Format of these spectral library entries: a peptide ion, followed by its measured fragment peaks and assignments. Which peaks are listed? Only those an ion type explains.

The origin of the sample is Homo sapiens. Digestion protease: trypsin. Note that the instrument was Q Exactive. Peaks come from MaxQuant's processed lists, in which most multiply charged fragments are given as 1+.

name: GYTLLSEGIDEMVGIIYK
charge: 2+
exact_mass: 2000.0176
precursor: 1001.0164
MZ: [147.112, 187.071, 187.144, 193.096, 197.129, 215.138, 221.092, 304.128, 310.175, 322.140, 407.230, 417.211, 423.260, 435.223, 530.299, 548.311, 593.364, 617.327, 823.471, 952.517, 1067.541, 1237.648, 1366.699, 1453.724, 1566.805]
h: [54, 26, 47, 64, 30, 85, 62, 343, 154, 391, 54, 294, 318, 194, 48, 44, 283, 52, 57, 46, 417, 615, 307, 1000, 236]
ann: ["y1", "EG internal", "TL-CO internal", "a2", "TL-H2O internal", "TL internal", "b2", "b3-H2O", "y2", "b3", "a4", "b4-H2O", "y3", "b4", "b5-H2O", "b5", "y5", "b6-H2O", "y7", "y8", "y9", "y11", "y12", "y13", "y14"]
How sure: 99%

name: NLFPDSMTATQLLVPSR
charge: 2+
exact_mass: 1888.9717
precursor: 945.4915
MZ: [175.117, 185.091, 200.138, 213.085, 228.133, 300.118, 342.175, 357.192, 359.202, 375.201, 458.271, 684.439, 749.386, 812.492, 831.922, 913.538, 984.583, 1085.625, 1216.673, 1303.692, 1418.723, 1497.753, 1515.785, 1662.839]
h: [88, 35, 464, 65, 416, 76, 33, 62, 1000, 597, 321, 138, 35, 73, 158, 133, 165, 363, 81, 338, 98, 30, 300, 165]
ann: ["y1", "PS internal", "a2", "PD internal", "b2", "PDS internal", "y3-NH3", "b3-H2O", "y3", "b3", "y4", "y6", "y14-H2O^2", "y7", "y15^2", "y8", "y9", "y10", "y11", "y12", "y13", "y14-H2O", "y14", "y15"]
How sure: 99%

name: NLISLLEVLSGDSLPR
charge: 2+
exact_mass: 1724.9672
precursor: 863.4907
MZ: [200.138, 201.122, 211.142, 228.133, 341.218, 410.241, 428.251, 472.285, 731.371, 844.448, 943.510, 1072.562, 1185.640, 1385.760]
h: [441, 85, 78, 305, 360, 129, 114, 191, 516, 422, 171, 833, 553, 1000]
ann: ["a2", "IS internal", "LP internal", "b2", "b3", "b4-H2O", "b4", "y4", "y7", "y8", "y9", "y10", "y11", "y13"]
How sure: 99%